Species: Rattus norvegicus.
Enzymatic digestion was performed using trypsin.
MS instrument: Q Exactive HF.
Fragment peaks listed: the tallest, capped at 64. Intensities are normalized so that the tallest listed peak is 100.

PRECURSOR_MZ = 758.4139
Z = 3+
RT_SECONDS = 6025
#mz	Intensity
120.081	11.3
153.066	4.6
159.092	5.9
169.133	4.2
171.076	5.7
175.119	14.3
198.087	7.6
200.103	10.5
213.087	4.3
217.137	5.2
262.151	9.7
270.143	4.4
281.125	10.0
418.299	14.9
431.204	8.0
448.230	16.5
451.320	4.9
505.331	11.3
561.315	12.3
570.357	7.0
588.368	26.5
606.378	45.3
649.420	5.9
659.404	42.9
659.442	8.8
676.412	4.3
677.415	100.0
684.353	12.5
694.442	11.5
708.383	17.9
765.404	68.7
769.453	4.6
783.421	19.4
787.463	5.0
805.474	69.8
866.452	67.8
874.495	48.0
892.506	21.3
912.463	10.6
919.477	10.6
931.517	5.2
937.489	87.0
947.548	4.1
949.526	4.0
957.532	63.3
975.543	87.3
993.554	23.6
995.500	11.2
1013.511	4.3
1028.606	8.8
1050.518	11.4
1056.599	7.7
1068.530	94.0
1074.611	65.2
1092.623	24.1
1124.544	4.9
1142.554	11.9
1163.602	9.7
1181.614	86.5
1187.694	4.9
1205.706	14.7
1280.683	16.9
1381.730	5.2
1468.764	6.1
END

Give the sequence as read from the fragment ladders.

Taking the precursor at m/z 758.4139 with its charge of 3+, we get a neutral mass of 2272.220 Da.

y ions read from the C-terminal end; the starting point is water plus a proton (19.018):
y1 175.119: +156.101 = R
y2 262.151: +87.032 = S
y3 448.230: +186.079 = W
y4 561.315: +113.085 = L/I
y5 708.383: +147.068 = F
y6 765.404: +57.021 = G
y7 866.452: +101.048 = T
y8 937.489: +71.037 = A
y9 1068.530: +131.041 = M
y10 1181.614: +113.084 = L/I
y11 1280.683: +99.069 = V
y12 1381.730: +101.047 = T
y13 1468.764: +87.034 = S
Step from the last y ion to MH+: 804.46 = unidentified residues

In the b series, reading runs from the N-terminus and begins at a proton (1.007):
b1 418.299: +417.292 = L/I with the terminal +304.21
b2 505.331: +87.032 = S
b3 606.378: +101.047 = T
b4 677.415: +71.037 = A
b5 805.474: +128.059 = Q
b6 892.506: +87.032 = S
b7 993.554: +101.048 = T
b8 1092.623: +99.069 = V
b9 1205.706: +113.083 = L/I

For the matched peptide, (+304.21)-LSTAQSTVLMATGFIWSR, the calculated mass is 2272.221 Da. Caveat: nothing in these steps tells L from I.

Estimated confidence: 99%
Fragment matches: Imm-F = 120.081, Imm-W = 159.092, y1+ = 175.119, internal AQ = 200.103, y2+ = 262.151, b1+ = 418.299, y3-NH3+ = 431.204, y3+ = 448.230, b2+ = 505.331, y4+ = 561.315, b3-H2O+ = 588.368, b3+ = 606.378, a4+ = 649.420, b4-H2O+ = 659.404, b4+ = 677.415, y5+ = 708.383, y6+ = 765.404, b5-H2O+ = 787.463, b5+ = 805.474, y7+ = 866.452, b6-H2O+ = 874.495, b6+ = 892.506, y8-H2O+ = 919.477, y8+ = 937.489, b7-H2O+ = 975.543, b7+ = 993.554, y9-H2O+ = 1050.518, y9+ = 1068.530, b8-H2O+ = 1074.611, b8+ = 1092.623, y10-H2O+ = 1163.602, y10+ = 1181.614, b9-H2O+ = 1187.694, b9+ = 1205.706, y11+ = 1280.683, y12+ = 1381.730, y13+ = 1468.764